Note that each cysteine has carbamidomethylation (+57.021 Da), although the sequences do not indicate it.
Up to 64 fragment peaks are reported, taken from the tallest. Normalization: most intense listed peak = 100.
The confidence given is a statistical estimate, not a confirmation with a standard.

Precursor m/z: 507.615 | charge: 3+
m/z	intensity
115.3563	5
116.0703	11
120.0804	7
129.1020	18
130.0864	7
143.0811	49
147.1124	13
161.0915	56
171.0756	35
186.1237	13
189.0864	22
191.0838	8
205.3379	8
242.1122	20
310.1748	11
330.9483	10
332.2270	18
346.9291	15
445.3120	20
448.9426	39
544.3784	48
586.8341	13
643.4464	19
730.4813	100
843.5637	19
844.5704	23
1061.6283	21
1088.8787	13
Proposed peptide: TSAAESMISVVLGKK (99%)
Calculated mass: 1519.8280 Da
From protein: WD repeat-containing protein 19 (WDR19, Q8NEZ3)
Organism: Homo sapiens
What each peak is:
115.3563	5	?
116.0703	11	?
120.0804	7	?
129.1020	18	y1-H2O
130.0864	7	y1-NH3
143.0811	49	internal-AA
147.1124	13	y1
161.0915	56	a2
171.0756	35	b2-H2O
186.1237	13	internal-GK
189.0864	22	b2
191.0838	8	?
205.3379	8	?
242.1122	20	b3-H2O
310.1748	11	?
330.9483	10	?
332.2270	18	y3
346.9291	15	?
445.3120	20	y4
448.9426	39	?
544.3784	48	y5
586.8341	13	y11-H2O²⁺
643.4464	19	y6
730.4813	100	y7
843.5637	19	y8
844.5704	23	?
1061.6283	21	y10
1088.8787	13	?

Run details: The analysed material came from Homo sapiens. Enzyme: trypsin. Ions fragmented via HCD.